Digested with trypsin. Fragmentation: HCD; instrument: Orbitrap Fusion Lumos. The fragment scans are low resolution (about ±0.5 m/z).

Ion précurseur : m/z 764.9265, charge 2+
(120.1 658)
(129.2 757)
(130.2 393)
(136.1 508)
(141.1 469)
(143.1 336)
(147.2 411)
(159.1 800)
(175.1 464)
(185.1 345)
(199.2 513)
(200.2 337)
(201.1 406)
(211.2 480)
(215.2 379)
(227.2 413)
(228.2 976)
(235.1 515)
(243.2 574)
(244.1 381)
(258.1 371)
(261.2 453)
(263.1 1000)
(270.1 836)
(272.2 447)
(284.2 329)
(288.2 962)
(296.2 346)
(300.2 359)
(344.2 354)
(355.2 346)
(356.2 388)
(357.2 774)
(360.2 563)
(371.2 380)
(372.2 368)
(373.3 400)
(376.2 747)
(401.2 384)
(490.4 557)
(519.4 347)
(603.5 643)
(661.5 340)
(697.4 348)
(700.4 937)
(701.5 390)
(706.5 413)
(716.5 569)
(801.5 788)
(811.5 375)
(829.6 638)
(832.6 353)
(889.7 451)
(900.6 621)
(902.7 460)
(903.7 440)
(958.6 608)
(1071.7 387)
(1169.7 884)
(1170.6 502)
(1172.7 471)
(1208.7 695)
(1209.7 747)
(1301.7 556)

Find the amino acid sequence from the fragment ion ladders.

The precursor at m/z 764.9265, charge 2+, has a neutral mass of 1527.838 Da.

Reading the y ions from the C-terminus, with water plus a proton (19.018) as the start:
y1 147.2: +128.2 = K/Q
y? 490.4: +343.2 = an unread stretch
y? 603.5: +113.1 = L/I
y? 716.5: +113.0 = L/I
y? 829.6: +113.1 = L/I
y? 958.6: +129.0 = E
y? 1071.7: +113.1 = L/I
y? 1172.7: +101.0 = T
y? 1301.7: +129.0 = E
The last y ion falls 227.1 short of MH+, which corresponds to a gap that fits A + R, or K/Q + V, or L/I + N (order open)

b series read N-terminus first; origin at a proton (1.007):
b2 228.2: +227.2 = a gap that fits A + R, or K/Q + V, or L/I + N (order open)
b3 357.2: +129.0 = E
b? 700.4: +343.2 = an unread stretch

Sequence with mass gaps: [gap 227.2]ETLELLL[gap 343.2](K/Q). L is written for L/I.

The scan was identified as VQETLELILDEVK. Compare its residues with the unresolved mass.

227.2 = VQ (calculated 227.127)
343.2 = DEV (calculated 343.138)
The whole peptide comes to 1527.840 Da, against 1527.838 measured.

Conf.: 99%
Peaks accounted for: y1-H2O 129.2, y1 147.2, b2-NH3 211.2, b2 228.2, b3 357.2, y4 490.4, y5 603.5, b6 700.4, b6 isotope 701.5, y6 716.5, y7 829.6, y8 958.6, y9 1071.7, y10 1172.7, y11 1301.7